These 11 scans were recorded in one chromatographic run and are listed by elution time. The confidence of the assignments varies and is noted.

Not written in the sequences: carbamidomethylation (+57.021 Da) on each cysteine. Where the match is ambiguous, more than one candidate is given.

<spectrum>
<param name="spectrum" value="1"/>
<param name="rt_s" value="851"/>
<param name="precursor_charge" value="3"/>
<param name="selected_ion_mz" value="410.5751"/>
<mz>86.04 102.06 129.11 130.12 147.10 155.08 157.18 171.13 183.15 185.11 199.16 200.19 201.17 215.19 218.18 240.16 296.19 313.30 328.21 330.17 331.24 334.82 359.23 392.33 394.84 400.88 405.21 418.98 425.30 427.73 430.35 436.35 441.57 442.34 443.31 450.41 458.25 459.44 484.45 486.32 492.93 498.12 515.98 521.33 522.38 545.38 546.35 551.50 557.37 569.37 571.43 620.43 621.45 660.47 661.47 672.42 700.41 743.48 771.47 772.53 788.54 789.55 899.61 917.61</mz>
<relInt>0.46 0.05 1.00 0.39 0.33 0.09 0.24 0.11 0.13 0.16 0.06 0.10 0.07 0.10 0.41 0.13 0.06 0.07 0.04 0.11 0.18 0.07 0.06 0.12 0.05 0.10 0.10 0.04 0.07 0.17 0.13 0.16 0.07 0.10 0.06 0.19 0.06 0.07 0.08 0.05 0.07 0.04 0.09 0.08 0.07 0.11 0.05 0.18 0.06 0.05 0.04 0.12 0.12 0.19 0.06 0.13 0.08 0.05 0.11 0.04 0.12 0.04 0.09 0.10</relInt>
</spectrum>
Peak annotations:
147.10: y1
218.18: y2
331.24: y3
430.35: y4
545.38: y5
660.47: y6
788.54: y7
394.84: y7++
917.61: y8
459.44: y8++
515.98: y9++
551.50: y10++
200.19: b2
157.18: b3++
442.34: b4
400.88: b7++
899.61: b8
129.11: y1-H2O
771.47: y7-NH3
183.15: b2-NH3
296.19: b3-NH3
425.30: b4-NH3
450.41: b8++ or y8-H2O++
86.04: immonium L/I
546.35: y5 M+1
661.47: y6 M+1
772.53: y7-NH3 M+1
789.55: y7 M+1
Shortlist:
* KALEKDDVIAK [0.99]

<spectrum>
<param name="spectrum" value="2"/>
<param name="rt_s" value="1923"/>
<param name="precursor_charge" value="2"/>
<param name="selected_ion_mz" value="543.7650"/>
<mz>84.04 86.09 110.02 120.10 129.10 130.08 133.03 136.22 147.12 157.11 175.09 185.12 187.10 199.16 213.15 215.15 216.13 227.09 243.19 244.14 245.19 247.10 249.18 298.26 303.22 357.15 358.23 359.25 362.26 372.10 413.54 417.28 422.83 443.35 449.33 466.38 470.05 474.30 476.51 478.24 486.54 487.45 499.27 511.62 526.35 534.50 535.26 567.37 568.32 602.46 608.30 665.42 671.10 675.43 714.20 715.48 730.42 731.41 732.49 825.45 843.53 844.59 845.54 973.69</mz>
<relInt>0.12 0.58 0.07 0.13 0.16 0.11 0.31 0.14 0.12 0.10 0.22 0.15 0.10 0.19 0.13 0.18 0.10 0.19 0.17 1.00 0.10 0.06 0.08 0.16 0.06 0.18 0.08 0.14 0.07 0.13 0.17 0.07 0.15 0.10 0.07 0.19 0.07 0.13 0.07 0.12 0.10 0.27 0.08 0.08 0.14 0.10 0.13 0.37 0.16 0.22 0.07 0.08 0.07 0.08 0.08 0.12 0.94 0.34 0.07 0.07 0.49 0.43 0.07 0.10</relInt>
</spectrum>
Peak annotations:
175.09: y1
303.22: y3
466.38: y4
567.37: y5
730.42: y6
843.53: y7
486.54: y8++
244.14: b2
357.15: b3
157.11: y1-H2O
215.15: y2-NH3
449.33: y4-NH3
825.45: y7-H2O
227.09: b2-NH3
86.09: immonium L/I
136.22: immonium Y
568.32: y5 M+1
731.41: y6 M+1
Shortlist:
* DQIYTYAGR [0.99]

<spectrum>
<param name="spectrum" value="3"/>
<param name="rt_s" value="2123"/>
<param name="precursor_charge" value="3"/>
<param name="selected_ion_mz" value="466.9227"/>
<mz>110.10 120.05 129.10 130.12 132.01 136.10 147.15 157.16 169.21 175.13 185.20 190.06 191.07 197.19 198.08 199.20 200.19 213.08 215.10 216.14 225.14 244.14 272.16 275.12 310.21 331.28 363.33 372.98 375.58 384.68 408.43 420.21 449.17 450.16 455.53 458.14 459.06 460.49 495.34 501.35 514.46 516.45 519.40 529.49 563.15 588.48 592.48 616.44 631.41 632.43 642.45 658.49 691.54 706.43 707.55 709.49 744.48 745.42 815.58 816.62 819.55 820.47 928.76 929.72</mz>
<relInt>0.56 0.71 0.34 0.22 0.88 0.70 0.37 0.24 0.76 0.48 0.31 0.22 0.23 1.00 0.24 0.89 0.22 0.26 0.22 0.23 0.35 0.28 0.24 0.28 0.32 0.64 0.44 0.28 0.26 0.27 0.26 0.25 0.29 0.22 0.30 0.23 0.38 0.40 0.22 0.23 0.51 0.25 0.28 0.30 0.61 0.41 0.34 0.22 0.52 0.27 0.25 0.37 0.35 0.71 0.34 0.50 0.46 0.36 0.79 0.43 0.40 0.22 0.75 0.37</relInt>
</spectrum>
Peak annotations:
147.15: y1
516.45: y4
631.41: y5
744.48: y6
372.98: y6++
815.58: y7
408.43: y7++
928.76: y8
514.46: y9++
563.15: y10++
275.12: b2
384.68: b7++
129.10: y1-H2O
632.43: y5 M+1
816.62: y7 M+1
929.72: y8 M+1
Shortlist:
* NCPVLAIDNVRK [0.99]

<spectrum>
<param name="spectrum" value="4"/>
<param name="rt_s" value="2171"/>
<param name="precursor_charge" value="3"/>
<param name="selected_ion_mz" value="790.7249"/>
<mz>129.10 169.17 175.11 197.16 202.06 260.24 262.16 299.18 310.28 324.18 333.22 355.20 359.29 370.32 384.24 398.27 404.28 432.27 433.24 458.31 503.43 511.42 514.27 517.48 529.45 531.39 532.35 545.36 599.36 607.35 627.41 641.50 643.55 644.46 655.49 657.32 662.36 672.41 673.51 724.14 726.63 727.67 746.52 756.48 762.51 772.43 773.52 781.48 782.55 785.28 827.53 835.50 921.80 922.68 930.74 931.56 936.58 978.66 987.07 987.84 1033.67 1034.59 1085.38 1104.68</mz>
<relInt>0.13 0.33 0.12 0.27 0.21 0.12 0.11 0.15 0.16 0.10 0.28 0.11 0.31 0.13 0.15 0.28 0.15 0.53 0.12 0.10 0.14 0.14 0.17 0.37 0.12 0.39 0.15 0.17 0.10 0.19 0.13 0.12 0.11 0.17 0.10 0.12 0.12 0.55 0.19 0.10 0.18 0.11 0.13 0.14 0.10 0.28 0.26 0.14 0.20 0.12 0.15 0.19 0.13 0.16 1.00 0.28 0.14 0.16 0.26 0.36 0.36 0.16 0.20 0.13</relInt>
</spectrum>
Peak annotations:
333.22: y3
672.41: y6
835.50: y7
936.58: y8
1033.67: y9
517.48: y9++
1104.68: y10
930.74: y17++
987.07: y18++
1085.38: y20++
202.06: b2
299.18: b3
398.27: b4
511.42: b5
370.32: a4
673.51: y6 M+1
1034.59: y9 M+1
Shortlist:
* SNPVLPEKTQGDAPTYPNQGEK [0.99]

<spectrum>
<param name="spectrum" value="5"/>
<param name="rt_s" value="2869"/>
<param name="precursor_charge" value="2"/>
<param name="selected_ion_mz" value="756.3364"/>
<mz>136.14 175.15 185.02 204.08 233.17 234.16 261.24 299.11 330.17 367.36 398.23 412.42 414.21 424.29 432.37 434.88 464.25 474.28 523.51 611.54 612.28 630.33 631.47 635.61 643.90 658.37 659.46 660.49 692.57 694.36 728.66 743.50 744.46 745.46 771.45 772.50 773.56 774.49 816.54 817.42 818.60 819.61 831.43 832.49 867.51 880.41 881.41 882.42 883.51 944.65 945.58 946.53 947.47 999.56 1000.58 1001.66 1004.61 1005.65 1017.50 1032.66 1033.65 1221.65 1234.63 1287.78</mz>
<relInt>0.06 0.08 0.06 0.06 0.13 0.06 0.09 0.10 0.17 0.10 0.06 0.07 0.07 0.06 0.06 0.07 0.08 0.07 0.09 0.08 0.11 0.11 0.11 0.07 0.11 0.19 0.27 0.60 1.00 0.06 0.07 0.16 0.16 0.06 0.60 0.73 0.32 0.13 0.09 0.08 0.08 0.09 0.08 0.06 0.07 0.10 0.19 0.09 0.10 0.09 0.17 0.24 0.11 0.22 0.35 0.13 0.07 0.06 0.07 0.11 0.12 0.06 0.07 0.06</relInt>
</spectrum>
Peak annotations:
204.08: y2
367.36: y3
831.43: y6
643.90: y10++
692.57: y11++
867.51: b8
136.14: immonium Y
Shortlist:
* GAPPQETWMM[Oxidation]YGK [0.50]
* GAPPQETWM[Oxidation]MYGK [0.40]
The doubt is over which residue is modified.

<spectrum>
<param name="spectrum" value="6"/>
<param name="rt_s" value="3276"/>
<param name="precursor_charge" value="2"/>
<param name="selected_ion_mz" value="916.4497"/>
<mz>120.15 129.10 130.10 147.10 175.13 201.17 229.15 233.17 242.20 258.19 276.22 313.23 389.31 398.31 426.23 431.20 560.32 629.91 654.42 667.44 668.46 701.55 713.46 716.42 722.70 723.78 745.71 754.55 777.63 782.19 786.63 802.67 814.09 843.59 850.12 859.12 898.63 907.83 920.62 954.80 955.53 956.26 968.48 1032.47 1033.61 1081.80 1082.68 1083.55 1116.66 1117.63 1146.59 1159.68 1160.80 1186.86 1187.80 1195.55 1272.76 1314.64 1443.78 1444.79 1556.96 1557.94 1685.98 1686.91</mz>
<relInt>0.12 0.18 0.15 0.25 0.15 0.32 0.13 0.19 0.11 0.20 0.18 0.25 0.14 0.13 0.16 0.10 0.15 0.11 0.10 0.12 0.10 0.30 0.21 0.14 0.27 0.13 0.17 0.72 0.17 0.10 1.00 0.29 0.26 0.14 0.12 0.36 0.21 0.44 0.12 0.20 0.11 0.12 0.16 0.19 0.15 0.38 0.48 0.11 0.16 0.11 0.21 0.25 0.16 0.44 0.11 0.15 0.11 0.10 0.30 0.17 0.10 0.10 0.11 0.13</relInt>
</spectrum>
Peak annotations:
147.10: y1
276.22: y2
389.31: y3
716.42: y6
1159.68: y10
1272.76: y11
701.55: y12++
802.67: y14++
859.12: y15++
229.15: b2
431.20: b4
560.32: b5
1116.66: b10
1314.64: b12
1443.78: b13
1556.96: b14
1685.98: b15
843.59: b15++
129.10: y1-H2O
258.19: y2-H2O
1195.55: b11-H2O
201.17: a2
907.83: p-H2O++
1117.63: b10 M+1
1160.80: y10 M+1
1444.79: b13 M+1
1557.94: b14 M+1
1686.91: b15 M+1
Shortlist:
* DISDELGTREPTELEK [0.99]

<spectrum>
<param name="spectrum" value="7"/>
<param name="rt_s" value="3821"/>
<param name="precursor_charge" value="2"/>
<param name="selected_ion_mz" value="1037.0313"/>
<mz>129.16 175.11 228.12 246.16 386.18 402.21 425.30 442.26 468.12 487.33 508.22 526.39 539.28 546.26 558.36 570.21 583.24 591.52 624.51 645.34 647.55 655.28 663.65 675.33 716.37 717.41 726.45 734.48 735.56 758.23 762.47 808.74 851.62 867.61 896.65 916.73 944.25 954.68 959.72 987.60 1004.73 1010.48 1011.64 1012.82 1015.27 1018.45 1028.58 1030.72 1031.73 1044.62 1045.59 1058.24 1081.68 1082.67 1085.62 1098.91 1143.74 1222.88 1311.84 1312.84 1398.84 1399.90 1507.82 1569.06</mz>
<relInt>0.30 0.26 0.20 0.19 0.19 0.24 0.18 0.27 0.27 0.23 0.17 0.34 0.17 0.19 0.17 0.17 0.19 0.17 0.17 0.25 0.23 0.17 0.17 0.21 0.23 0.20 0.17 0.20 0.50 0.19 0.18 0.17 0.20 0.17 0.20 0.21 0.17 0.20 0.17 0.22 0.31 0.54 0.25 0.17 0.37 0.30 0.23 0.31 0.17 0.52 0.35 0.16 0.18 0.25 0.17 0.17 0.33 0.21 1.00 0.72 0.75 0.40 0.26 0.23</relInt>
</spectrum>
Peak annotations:
175.11: y1
645.34: y6
987.60: y10
1044.62: y11
1143.74: y12
1311.84: y14
1398.84: y15
1569.06: y17
675.33: b8
762.47: b9
228.12: b3-H2O
487.33: b6-H2O
734.48: a9
246.16: b3 or y2
647.55: y14-H2O++ or a8
1045.59: y11 M+1
1312.84: y14 M+1
1399.90: y15 M+1
Shortlist:
* SASTASGLSPAVGAASLAQAEAR [0.99]

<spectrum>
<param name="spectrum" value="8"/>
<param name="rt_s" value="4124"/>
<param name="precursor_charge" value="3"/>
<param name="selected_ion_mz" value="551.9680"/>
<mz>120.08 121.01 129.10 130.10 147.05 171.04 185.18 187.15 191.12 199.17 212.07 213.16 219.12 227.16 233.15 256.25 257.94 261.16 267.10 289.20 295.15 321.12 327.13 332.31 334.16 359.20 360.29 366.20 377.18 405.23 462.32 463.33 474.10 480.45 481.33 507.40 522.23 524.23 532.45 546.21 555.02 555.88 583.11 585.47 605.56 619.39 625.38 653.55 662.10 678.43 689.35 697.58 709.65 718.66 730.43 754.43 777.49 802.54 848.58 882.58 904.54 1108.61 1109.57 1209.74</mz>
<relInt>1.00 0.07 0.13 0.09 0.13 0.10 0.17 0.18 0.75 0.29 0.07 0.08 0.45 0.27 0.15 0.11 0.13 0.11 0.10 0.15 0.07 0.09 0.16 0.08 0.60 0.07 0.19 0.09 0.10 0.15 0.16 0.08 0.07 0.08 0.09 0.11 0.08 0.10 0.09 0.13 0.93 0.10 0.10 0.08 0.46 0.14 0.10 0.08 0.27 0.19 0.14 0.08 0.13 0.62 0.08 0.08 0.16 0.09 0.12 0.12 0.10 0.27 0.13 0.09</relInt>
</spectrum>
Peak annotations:
147.05: y1
462.32: y4
625.38: y5
882.58: y7
295.15: y7+++
1108.61: y9
555.02: y9++
1209.74: y10
605.56: y10++
662.10: y11++
718.66: y12++
219.12: b2
332.31: b3
129.10: y1-H2O
191.12: a2
120.08: immonium F
1109.57: y9 M+1
Shortlist:
* AFLITPEKEYPFAK [0.99]

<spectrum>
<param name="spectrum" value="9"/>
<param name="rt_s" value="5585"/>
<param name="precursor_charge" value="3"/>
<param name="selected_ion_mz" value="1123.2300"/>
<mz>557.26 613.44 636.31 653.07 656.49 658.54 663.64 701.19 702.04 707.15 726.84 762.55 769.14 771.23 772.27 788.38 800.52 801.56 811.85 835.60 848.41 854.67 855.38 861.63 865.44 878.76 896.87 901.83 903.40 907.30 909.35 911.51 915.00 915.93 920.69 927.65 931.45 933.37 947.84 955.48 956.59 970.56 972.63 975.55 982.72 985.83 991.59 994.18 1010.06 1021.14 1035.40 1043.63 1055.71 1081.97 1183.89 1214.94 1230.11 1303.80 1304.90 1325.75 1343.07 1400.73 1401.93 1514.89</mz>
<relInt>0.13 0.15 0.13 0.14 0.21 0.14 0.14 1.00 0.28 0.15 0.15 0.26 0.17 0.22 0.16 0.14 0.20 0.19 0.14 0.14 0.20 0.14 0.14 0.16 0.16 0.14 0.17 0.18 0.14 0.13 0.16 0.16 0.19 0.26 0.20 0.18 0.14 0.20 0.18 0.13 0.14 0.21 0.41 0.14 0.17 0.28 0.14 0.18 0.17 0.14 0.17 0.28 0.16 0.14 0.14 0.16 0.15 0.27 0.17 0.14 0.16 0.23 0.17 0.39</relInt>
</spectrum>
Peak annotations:
656.49: y6
800.52: y8
972.63: y10
1043.63: y11
1303.80: y13
1400.73: y14
701.19: y14++
1514.89: y16
557.26: b6
848.41: b9
927.65: b19++
1081.97: b23++
636.31: b7-H2O
1304.90: y13 M+1
1401.93: y14 M+1
Shortlist:
* EPSVGSPGHFSFLQAVGGVGGPPYAGDGSPLLASR [0.90]

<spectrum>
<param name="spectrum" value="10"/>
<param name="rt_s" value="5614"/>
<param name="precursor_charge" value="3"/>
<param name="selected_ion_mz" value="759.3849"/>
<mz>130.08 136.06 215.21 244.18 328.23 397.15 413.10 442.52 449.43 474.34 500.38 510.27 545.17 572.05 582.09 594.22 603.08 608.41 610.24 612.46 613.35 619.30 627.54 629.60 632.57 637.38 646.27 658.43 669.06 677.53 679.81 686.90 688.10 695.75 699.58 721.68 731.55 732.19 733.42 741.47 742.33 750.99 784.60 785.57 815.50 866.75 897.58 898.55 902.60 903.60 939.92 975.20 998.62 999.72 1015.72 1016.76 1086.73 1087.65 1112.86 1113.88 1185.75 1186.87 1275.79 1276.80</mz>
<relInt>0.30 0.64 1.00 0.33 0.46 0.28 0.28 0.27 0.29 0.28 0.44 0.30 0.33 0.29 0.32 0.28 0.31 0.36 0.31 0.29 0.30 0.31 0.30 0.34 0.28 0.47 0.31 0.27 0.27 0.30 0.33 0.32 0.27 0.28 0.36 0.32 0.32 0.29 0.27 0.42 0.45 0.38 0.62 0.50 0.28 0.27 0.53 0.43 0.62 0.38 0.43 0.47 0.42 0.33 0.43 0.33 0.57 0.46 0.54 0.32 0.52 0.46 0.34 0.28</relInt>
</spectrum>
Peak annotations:
500.38: y4
613.35: y5
815.50: y7
902.60: y8
1015.72: y9
1086.73: y10
1185.75: y11
975.20: y18++
215.21: b2
328.23: b3
731.55: b14++
677.53: y13-H2O++
572.05: y16-H2O+++ or y16-NH3+++
939.92: b18++ or y17++
903.60: y8 M+1
1016.76: y9 M+1
1087.65: y10 M+1
1186.87: y11 M+1
Shortlist:
* VDLAFDEDSVVALSTTLTHSR [0.99]

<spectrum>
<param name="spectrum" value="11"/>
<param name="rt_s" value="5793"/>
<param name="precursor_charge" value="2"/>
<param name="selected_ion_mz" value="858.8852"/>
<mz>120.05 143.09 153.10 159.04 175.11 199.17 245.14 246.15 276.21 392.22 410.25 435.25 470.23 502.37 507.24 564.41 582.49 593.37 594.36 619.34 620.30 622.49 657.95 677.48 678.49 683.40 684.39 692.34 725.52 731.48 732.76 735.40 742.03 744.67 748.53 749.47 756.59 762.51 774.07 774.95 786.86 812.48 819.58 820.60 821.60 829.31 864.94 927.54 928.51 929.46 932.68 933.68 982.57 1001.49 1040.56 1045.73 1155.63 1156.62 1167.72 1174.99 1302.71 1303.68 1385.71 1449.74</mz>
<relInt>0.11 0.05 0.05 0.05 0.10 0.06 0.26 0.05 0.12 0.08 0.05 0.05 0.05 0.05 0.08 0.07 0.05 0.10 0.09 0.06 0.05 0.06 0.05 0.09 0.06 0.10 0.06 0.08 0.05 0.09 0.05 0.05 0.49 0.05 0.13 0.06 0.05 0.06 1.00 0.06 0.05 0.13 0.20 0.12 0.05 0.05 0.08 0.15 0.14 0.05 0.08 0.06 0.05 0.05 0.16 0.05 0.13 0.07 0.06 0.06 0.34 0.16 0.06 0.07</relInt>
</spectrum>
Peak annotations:
175.11: y1
276.21: y2
683.40: y5
812.48: y6
927.54: y7
1040.56: y8
1155.63: y9
1302.71: y10
1449.74: y11
725.52: y11++
774.07: y12++
677.48: b6
153.10: b2-H2O
762.51: a7
120.05: immonium F
684.39: y5 M+1
1156.62: y9 M+1
1303.68: y10 M+1
Shortlist:
* GLPM[Oxidation]FDLDEFMETR [0.99]

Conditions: Sample from Toxoplasma gondii. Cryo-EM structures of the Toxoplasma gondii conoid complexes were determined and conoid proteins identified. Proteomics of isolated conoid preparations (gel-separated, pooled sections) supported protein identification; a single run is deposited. Isolated conoid preparation run on 12% Bis-Tris SDS-PAGE, lanes cut into three sections and pooled, in-gel trypsin digestion; 2 h gradient on C18 CSH nanocolumn, Orbitrap Eclipse OT-IT-HCD. The sample was digested using trypsin. Measured on Orbitrap Eclipse. Fragments were measured at unit resolution, so match them within 0.5 m/z.